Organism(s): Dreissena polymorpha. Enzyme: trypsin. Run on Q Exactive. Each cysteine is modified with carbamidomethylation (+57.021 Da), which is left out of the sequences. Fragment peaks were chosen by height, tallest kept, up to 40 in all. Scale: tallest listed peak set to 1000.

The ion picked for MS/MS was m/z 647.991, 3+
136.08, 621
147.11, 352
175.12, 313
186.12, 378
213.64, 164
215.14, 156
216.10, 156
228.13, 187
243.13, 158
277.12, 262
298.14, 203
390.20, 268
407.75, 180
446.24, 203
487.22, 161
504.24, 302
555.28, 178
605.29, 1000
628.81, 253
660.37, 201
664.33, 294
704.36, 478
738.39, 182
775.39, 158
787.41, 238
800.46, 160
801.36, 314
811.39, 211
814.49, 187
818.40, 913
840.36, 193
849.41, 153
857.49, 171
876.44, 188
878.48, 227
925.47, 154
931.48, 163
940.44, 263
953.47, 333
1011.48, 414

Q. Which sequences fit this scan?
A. GKYSEVFEAINVTNNEK, 0.99

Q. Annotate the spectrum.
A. 605.29 -> y5, 818.40 -> y7, 136.08 -> Imm-Y, 704.36 -> y6, 1011.48 -> b9, 186.12 -> b2, 147.11 -> y1, 504.24 -> y4, 664.33 -> b6, 390.20 -> y3, 940.44 -> b8, 277.12 -> internal FE, 811.39 -> b7, 228.13 -> internal IN, 931.48 -> y8, 487.22 -> y4-NH3, 216.10 -> internal TN